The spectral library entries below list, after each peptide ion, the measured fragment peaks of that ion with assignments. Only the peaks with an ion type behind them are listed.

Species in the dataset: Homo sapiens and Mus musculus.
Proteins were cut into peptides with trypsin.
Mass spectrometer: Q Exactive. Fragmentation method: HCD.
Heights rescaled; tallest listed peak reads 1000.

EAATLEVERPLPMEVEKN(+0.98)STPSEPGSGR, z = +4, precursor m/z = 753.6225
{102.0551, 203} <a1>
{155.0816, 262} <internal PG>
{173.0924, 543} <a2>
{175.1192, 197} <y1>
{183.0764, 199} <b2-18>
{187.1445, 259} <internal TL-28>
{201.0875, 324} <b2>
{215.1392, 173} <internal TL>
{237.1273, 417} <y5^2>
{240.1343, 201} <internal EK-18>
{243.1333, 131} <internal LE>
{254.1142, 151} <b3-18>
{258.1450, 91} <internal EK>
{272.1244, 91} <b3>
{355.1619, 525} <b4-18>
{358.1426, 99} <internal PME>
{376.1952, 160} <y4>
{393.6914, 235} <y8^2>
{468.2468, 108} <b5-18>
{473.2477, 1000} <y5>
{602.2858, 94} <y6>
{609.2927, 145} <y12^2>
{689.3231, 125} <y7>
{786.3760, 546} <y8>
{799.7272, 166} <y22^3>
{842.7464, 302} <y23^3>
{880.4420, 225} <y24^3>
{887.4249, 111} <y9>
{901.9193, 187} <y17^2>
{937.8034, 163} <y26^3>
{974.4578, 285} <y10>
{1089.4835, 385} <y11>
{1217.5861, 95} <y12>
Confidence: 0.99

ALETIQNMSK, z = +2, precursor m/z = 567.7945
{101.0710, 161} <Imm-Q>
{102.0550, 210} <Imm-E>
{104.0528, 136} <Imm-M>
{129.1023, 513} <y1-18>
{130.0865, 276} <y1-17>
{147.1129, 454} <y1>
{157.1337, 1000} <a2>
{185.1287, 512} <b2>
{234.1455, 155} <y2>
{479.2294, 178} <y4>
{590.2576, 160} <y5-17>
{607.2883, 169} <y5>
{720.3702, 135} <y6>
{821.4198, 234} <y7>
{932.4550, 86} <y8-18>
{950.4622, 246} <y8>
Confidence: 0.99

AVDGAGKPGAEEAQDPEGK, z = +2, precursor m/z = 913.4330
{129.1021, 270} <y1-18>
{143.1179, 95} <a2>
{147.1130, 41} <y1>
{171.1127, 77} <b2>
{186.1236, 344} <y2-18>
{204.1342, 323} <y2>
{227.1030, 68} <internal PE>
{244.0929, 107} <internal QD>
{257.1606, 58} <internal AGK>
{284.1239, 44} <internal PEG>
{286.1402, 48} <b3>
{301.1148, 62} <internal DGAG>
{314.1812, 52} <internal GAGK>
{315.1299, 268} <internal AQD>
{315.1670, 31} <y3-18>
{333.1761, 37} <y3>
{343.1616, 129} <b4>
{355.1623, 40} <internal PGAE>
{368.1931, 32} <b9-18^2>
{386.2033, 149} <a5>
{396.1874, 31} <b5-18>
{412.2190, 68} <y4-18>
{414.1982, 199} <b5>
{430.2294, 1000} <y4>
{443.2255, 43} <a6>
{453.2085, 49} <b6-18>
{471.2198, 120} <b6>
{484.2057, 31} <internal PGAEE>
{545.2563, 122} <y5>
{581.3051, 94} <b7-18>
{599.3143, 145} <b7>
{614.2773, 61} <y12^2>
{673.3146, 46} <y6>
{678.3270, 52} <y13^2>
{706.8367, 78} <y14^2>
{744.3508, 69} <y7>
{770.8655, 188} <y16^2>
{828.3795, 87} <y17^2>
{873.3954, 48} <y8>
{904.4244, 48} <prec-18^2>
{904.9251, 60} <prec-17^2>
{1002.4385, 38} <y9>
{1130.4966, 42} <y11>
{1209.5323, 50} <y12-18>
{1227.5479, 865} <y12>
{1281.6053, 44} <b14>
{1396.6364, 322} <b15>
{1412.6621, 66} <y14>
Confidence: 0.99

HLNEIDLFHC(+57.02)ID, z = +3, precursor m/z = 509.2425
{102.0549, 112} <Imm-E>
{110.0713, 784} <Imm-H>
{116.0342, 88} <y1-18>
{120.0807, 246} <Imm-F>
{134.0448, 391} <y1>
{223.1552, 259} <a2>
{229.1184, 105} <y2-18>
{244.0932, 58} <internal NE>
{246.1279, 83} <internal C(+57.02)I-28>
{251.1502, 510} <b2>
{274.1228, 60} <internal C(+57.02)I>
{285.1345, 194} <internal FH>
{298.0974, 176} <internal HC(+57.02)>
{347.1825, 215} <b3-18>
{365.1927, 178} <b3>
{398.2187, 96} <internal LFH>
{407.1587, 54} <y3>
{445.1650, 136} <internal FHC(+57.02)>
{466.2419, 103} <a4>
{476.2270, 49} <b4-18>
{494.2360, 1000} <b4>
{513.2460, 129} <internal DLFH>
{544.2173, 127} <y4>
{558.2450, 56} <internal LFHC(+57.02)>
{560.2833, 73} <b9^2>
{607.3163, 74} <b5>
{640.2963, 50} <b10^2>
{673.2784, 123} <y5-18>
{691.2875, 69} <y5>
{722.3475, 209} <b6>
{786.3591, 51} <y6-18>
{804.3733, 47} <y6>
{835.4300, 48} <b7>
{919.3932, 86} <y7>
{982.5005, 101} <b8>
Confidence: 0.99